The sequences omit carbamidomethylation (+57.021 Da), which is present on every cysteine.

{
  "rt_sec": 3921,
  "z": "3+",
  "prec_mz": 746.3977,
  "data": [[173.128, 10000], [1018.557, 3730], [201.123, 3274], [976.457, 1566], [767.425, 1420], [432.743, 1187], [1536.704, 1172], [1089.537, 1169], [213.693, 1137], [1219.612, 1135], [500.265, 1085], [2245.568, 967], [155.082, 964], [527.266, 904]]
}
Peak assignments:
| m/z | ion |
|---|---|
| 500.27 | y4 |
| 767.43 | y7 +PAV |
| 432.74 | y8++ +P |
| 1018.56 | y10 +PG |
Ranked matches:
1) SANEPTKPTPPVPGPPAVPMPR	0.60
Neutral mass: 2236.171 Da

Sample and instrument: Sampled organism(s): Microbacterium sp. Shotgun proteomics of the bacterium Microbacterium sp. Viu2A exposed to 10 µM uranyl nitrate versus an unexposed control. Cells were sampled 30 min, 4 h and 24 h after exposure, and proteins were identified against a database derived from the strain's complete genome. Conditions of this sample: strain: Viu2A. The digestion used trypsin. Mass spectrometer used: Q Exactive HF.